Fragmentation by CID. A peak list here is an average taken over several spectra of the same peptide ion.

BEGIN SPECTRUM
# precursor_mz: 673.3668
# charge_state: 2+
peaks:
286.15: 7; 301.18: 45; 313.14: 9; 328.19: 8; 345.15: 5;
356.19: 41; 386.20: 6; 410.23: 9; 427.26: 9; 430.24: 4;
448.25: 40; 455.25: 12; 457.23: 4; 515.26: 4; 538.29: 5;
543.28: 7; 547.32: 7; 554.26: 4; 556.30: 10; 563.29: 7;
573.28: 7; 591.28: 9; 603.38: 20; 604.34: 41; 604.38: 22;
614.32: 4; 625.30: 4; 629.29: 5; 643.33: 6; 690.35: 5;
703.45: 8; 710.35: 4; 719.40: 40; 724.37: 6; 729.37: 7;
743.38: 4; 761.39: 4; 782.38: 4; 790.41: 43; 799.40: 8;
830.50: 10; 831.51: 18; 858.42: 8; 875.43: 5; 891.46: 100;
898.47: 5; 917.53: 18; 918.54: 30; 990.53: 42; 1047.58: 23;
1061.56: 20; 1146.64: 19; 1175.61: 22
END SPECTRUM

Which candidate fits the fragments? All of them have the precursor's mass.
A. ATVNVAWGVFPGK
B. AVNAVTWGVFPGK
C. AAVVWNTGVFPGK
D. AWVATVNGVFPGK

Candidate B. Matched fragment ions of the b and y series: 9 for A, 14 for B, 7 for C and 7 for D.

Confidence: confident
Peak labels: {"y3": 301.18, "y4": 448.25, "y5": 547.32, "y6": 604.34, "y7": 790.41, "y8": 891.46, "y9": 990.53, "y10": 1061.56, "y11": 1175.61, "b4": 356.19, "b5": 455.25, "b6": 556.30, "b8": 799.40, "b9": 898.47, "y4-H2O": 430.24, "b6-H2O": 538.29, "b7-H2O": 724.37, "b8-NH3": 782.38, "a4": 328.19, "a5": 427.26, "TWG internal": 345.15, "NAVT internal": 386.20}